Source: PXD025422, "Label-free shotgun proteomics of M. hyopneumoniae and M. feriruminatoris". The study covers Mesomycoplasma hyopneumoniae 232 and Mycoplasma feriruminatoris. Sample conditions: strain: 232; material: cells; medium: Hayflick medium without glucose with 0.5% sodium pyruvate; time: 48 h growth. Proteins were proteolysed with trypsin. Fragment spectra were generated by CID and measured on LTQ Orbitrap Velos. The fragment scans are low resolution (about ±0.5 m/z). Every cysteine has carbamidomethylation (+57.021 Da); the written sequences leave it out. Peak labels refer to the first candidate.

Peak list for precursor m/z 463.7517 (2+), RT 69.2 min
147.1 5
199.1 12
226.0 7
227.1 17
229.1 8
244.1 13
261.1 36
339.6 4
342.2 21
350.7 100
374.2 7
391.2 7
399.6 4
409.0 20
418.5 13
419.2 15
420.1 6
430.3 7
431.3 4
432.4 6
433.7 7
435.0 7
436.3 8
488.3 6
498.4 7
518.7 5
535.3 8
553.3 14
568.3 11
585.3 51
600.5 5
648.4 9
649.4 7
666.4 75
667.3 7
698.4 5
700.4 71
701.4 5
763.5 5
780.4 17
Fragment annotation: {"y1": 147.1, "y2": 261.1, "y3": 374.2, "y4": 488.3, "y5": 585.3, "y6": 698.4, "b2": 229.1, "b3": 342.2, "b5": 553.3, "b6": 666.4, "b7": 780.4, "y2-NH3": 244.1, "y5-NH3": 568.3, "b5-H2O": 535.3, "b6-H2O": 648.4, "b7-NH3": 763.5, "b6 isotope": 667.3}
Candidates:
#1 IDLPNINQ 98%
Mods: none
Share of listed intensity explained: 46%
Source protein: Protein p97 cilium adhesin (P97, Q601L9)
Specificity: one end was not made by the enzyme